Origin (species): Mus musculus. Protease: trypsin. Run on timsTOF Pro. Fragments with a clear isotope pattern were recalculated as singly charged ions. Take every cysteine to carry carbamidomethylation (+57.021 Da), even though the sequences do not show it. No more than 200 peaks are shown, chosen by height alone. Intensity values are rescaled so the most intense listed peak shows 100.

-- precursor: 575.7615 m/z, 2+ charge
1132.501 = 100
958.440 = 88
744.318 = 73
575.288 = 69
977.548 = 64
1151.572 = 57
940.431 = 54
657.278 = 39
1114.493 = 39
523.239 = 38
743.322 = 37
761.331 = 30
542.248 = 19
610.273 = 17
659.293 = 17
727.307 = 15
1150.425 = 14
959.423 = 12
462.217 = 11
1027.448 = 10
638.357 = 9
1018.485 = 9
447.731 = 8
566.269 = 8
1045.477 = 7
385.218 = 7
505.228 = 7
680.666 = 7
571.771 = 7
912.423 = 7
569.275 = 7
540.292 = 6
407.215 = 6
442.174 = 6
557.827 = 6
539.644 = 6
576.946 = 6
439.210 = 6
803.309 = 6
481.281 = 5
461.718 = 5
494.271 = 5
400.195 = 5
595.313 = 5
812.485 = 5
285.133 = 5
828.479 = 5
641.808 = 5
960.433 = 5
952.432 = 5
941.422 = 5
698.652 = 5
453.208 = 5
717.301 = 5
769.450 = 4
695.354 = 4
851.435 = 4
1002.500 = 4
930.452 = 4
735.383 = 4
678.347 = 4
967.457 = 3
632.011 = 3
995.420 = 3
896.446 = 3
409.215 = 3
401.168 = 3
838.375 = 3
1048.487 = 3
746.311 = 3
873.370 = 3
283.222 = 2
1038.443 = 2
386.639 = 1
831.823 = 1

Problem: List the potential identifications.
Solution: HFWADSK[hydroxyisobutyryl]SS (prob. 90%)

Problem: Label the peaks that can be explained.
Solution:
b2 285.13
y3 407.22
b3-18 453.21
b8(2+) 523.24
b4 542.25
b5 657.28
b6 744.32
a7 930.45
b7-18 940.43
b7-17 941.42
b7 958.44
b8-18 1027.45
b8 1045.48